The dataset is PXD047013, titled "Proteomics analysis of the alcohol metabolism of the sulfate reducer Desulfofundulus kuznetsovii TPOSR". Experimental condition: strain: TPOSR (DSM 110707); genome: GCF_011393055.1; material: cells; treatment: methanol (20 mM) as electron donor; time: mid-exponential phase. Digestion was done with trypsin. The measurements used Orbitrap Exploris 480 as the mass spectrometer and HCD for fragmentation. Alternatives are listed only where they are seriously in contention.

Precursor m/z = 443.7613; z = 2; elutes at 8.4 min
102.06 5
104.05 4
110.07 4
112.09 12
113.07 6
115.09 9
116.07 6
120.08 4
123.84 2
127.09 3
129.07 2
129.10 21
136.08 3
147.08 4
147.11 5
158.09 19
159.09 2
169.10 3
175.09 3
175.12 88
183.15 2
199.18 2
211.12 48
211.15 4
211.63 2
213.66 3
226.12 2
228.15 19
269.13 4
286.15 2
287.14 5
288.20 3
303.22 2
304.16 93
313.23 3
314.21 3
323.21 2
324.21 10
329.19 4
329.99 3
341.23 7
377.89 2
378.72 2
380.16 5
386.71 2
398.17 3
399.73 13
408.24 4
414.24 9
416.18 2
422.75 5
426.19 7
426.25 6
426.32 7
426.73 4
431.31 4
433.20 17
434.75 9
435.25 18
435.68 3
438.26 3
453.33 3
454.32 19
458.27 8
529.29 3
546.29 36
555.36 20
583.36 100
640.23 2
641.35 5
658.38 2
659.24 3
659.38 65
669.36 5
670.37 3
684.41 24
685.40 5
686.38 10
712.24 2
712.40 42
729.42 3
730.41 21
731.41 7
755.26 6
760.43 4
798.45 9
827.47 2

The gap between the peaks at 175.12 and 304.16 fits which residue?
A residue mass of 129.04, that of glutamate (E), matches the observed gap of 129.04.

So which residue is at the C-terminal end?
That is arginine (R).

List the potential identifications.
ARIIEER (0.95)

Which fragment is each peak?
[(102.06, "imm(E)"), (112.09, "imm(R-NH3)"), (158.09, "y1-NH3"), (175.12, "y1"), (211.12, "b2-NH3"), (228.15, "b2"), (286.15, "y2-H2O"), (287.14, "y2-NH3"), (304.16, "y2"), (313.23, "a3"), (324.21, "b3-NH3"), (341.23, "b3"), (399.73, "y6-NH3++"), (408.24, "y6++"), (416.18, "y3-NH3"), (426.32, "a4"), (433.20, "y3"), (434.75, "precursor-H2O++"), (435.25, "precursor-NH3++"), (454.32, "b4"), (546.29, "y4"), (555.36, "a5"), (583.36, "b5"), (659.38, "y5"), (684.41, "a6"), (712.40, "b6"), (798.45, "y6-NH3")]

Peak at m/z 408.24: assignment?
The signal at m/z 408.24 corresponds to y6++, namely the last 6 residues (RIIEER), charge 2+.

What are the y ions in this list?
y1, y2, y3, y4, y5 and y6.